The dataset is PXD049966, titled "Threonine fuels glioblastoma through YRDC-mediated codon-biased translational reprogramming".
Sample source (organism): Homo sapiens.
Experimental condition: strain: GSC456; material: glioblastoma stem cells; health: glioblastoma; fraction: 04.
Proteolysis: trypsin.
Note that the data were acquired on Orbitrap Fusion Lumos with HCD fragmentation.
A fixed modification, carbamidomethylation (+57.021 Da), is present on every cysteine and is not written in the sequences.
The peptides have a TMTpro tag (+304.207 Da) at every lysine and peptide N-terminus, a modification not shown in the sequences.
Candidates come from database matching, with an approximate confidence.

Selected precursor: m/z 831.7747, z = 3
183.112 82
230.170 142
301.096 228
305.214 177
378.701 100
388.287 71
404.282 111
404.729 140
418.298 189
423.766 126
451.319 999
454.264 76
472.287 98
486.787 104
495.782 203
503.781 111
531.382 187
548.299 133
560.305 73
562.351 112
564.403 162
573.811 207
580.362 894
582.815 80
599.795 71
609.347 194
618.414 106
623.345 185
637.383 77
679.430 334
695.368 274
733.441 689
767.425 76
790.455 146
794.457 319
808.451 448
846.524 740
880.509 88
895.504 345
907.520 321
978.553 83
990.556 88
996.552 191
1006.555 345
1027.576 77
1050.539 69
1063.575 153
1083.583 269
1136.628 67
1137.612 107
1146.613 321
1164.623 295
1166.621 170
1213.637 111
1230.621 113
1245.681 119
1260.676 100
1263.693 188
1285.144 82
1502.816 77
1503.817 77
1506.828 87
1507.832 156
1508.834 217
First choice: LLSDLCGTVM(+15.99)STTDVEK 99%
Formula: C93[13C]14H183N21[15N]4O37S2 | Matched intensity: 57% | Bonds covered: 16 of 16 | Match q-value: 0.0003 | Organism: Homo sapiens
Peak annotations:
whole tag: 305.214
b_1: 418.298
y_1: 451.319
b_2: 531.382
y_2-H2O: 562.351
y_2: 580.362
b_3: 618.414
y_3: 679.430
b_4: 733.441
y_4: 794.457
b_5: 846.524
y_5: 895.504
y_6: 996.552
b_6: 1006.555
b_7: 1063.575
y_7: 1083.583
a_8: 1136.628
b_8-H2O: 1146.613
b_8: 1164.623
y_8-CH4SO: 1166.621
y_8: 1230.621
b_9-H2O: 1245.681
b_9: 1263.693
Likely interfering peptide: VSFELFADK (2+), giving y_3 637.383, b_4 767.425, b_5 880.509, b_6 1027.576, b_8 1213.637, y_8 1260.676